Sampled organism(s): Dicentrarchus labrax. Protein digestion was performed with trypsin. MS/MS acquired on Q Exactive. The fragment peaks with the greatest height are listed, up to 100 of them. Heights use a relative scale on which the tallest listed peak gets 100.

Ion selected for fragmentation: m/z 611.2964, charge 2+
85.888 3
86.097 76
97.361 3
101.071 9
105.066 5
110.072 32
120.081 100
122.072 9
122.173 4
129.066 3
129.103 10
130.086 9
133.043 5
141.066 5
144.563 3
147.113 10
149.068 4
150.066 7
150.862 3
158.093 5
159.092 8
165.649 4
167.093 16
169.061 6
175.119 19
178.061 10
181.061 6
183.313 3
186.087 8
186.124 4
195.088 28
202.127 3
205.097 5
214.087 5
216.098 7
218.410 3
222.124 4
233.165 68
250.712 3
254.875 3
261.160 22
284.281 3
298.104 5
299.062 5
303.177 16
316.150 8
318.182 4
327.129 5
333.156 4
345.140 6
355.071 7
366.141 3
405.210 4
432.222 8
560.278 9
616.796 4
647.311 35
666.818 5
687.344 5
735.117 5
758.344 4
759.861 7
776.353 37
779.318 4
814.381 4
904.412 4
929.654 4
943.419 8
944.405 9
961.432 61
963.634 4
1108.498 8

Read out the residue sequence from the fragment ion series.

The precursor m/z of 611.2964 at charge 2+ translates to a neutral mass of 1220.578 Da.

y series, read from the C-terminus, beginning at water plus a proton (19.018):
y1 175.119: +156.101 = R
y2 303.177: +128.058 = Q
y3 432.222: +129.045 = E
y4 560.278: +128.056 = Q
y5 647.311: +87.033 = S
y6 776.353: +129.042 = E
y7 904.412: +128.059 = Q
y8 961.432: +57.020 = G
y9 1108.498: +147.066 = F
Last y ion to whole peptide (MH+): 113.09 = L/I

In the b series, reading runs from the N-terminus and begins at a proton (1.007):
b2 261.160: +260.153 = a gap consistent with F + L/I
b3 318.182: +57.022 = G

The peptide comes out as LFGQESQEQR, calculated mass 1220.579 Da. Note that the steps do not separate L from I.

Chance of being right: 99%
Peaks accounted for: imm. F 120.08; imm. L/I 86.10; a2 233.17; y8 961.43; y6 776.35; y5 647.31; b2 261.16; y1 175.12; y2 303.18; y8-NH3 944.41; y4 560.28; imm. Q 101.07; GQ internal 186.09; y9 1108.50; y8-H2O 943.42; y3 432.22; SQ internal 216.10; QES internal 345.14; y1-NH3 158.09; FG internal 205.10; QES-H2O internal 327.13; b3 318.18; y7 904.41; y6-H2O 758.34; FGQ internal 333.16